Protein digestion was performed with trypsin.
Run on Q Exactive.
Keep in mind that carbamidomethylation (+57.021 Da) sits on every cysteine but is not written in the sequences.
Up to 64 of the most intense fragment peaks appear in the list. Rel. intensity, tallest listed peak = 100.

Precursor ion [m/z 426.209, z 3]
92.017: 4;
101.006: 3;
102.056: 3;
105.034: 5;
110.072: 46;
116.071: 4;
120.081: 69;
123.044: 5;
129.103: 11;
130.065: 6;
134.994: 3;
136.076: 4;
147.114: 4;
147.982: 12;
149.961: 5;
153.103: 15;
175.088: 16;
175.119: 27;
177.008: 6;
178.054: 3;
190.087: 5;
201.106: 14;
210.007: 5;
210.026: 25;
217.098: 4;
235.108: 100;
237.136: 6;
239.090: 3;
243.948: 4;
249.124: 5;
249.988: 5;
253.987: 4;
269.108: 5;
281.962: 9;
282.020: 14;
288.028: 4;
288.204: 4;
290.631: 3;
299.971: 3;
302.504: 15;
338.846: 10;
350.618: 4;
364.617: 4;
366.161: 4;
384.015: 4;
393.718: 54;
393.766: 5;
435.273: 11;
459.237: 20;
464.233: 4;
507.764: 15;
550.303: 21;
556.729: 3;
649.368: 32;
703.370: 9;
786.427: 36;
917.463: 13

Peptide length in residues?
10 amino acid residues.

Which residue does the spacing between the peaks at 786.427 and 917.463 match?
For a gap of 131.036, the match is methionine (M), with residue mass 131.040.

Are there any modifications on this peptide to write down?
No, none to report.

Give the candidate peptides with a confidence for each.
1. DFPMHVDFLR (99%)

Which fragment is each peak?
* 235.108 = a(2)
* 120.081 = immonium F
* 393.718 = y(6)^2
* 110.072 = immonium H
* 786.427 = y(6)
* 649.368 = y(5)
* 175.119 = y(1)
* 550.303 = y(4)
* 459.237 = y(7)^2
* 507.764 = y(8)^2
* 917.463 = y(7)
* 435.273 = y(3)
* 338.846 = y(8)^3
* 237.136 = int(HV)
* 269.108 = int(MH)
* 366.161 = int(PMH)
* 288.204 = y(2)